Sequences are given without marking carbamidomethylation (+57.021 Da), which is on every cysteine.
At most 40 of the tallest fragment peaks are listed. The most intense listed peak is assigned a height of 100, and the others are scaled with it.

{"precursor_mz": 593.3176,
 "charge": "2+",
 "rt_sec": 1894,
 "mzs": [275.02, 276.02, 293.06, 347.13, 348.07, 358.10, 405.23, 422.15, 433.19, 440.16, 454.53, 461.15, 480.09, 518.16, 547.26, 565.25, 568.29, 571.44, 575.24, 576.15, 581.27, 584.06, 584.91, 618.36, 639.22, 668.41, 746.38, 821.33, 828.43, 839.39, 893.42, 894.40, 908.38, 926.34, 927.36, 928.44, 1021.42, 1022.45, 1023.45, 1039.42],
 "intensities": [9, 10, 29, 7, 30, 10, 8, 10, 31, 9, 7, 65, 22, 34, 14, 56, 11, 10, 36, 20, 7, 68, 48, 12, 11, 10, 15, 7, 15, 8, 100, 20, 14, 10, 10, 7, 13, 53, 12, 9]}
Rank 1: (+26.02)-HEFQASLSLK
ID confidence: fair
Peak annotations:
mz,ion
347.13,y3
547.26,y5
618.36,y6
746.38,y7
893.42,y8
1022.45,y9
293.06,b2
440.16,b3
568.29,b4
639.22,b5
839.39,b7
926.34,b8
1039.42,b9
275.02,b2-H2O
422.15,b3-H2O
821.33,b7-H2O
908.38,b8-H2O
1021.42,b9-H2O
584.06,p-H2O 2+
894.40,y8 iso1
1023.45,y9 iso1

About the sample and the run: Conditions of this sample: run type: standard; material: synthetic tryptic peptide pool. MS2 spectra: CID, acquired on Orbitrap Fusion ETD. Fragment masses are of low resolution, good to about 0.5 m/z. The peptides are synthetic standards.